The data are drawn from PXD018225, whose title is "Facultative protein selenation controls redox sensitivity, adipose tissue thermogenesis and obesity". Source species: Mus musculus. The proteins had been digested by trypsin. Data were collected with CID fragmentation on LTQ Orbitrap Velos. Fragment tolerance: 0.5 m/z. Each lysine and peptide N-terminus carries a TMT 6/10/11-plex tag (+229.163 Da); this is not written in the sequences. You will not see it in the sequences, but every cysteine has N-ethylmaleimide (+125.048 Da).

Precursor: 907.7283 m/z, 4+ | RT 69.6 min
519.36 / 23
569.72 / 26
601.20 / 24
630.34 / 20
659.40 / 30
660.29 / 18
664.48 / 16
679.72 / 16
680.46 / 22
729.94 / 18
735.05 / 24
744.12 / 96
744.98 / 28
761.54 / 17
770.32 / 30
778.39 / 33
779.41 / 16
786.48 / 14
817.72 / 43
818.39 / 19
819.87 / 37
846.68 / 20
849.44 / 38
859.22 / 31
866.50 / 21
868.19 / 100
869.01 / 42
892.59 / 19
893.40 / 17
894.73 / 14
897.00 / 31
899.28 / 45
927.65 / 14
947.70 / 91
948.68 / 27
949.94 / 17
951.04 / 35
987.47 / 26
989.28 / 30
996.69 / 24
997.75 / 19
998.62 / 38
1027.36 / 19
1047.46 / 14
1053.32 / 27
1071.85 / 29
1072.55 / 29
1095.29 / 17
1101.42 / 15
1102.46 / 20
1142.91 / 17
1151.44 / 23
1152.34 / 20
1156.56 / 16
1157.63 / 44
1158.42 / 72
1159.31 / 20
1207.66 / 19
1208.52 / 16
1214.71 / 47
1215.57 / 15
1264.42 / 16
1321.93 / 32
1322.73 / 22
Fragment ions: 519.36: b5(2+); 664.48: y4 or y10(2+); 744.12: b9(2+); 778.39: y5; 779.41: y5 iso1; 817.72: b10(2+); 849.44: y6; 868.19: b11(2+); 899.28: y13(2+); 947.70: y14(2+); 951.04: b20(3+); 1071.85: y16(2+); 1101.42: y8; 1151.44: b15(2+); 1207.66: b16(2+); 1214.71: y9 or y19(2+); 1264.42: b17(2+); 1321.93: b18(2+)
Interpretation: KYESAYGTQFTPCQLLLDHANNSSK, probability 99%
Formula: C153[13C]12H254N37[15N]3O49S | Theoretical neutral mass: 3626.8648 Da | Error: +5.3 ppm | Share of listed intensity explained: 39% | Bonds covered: 11 of 24 | Taxon: Mus musculus | Measured neutral mass: 3626.884 Da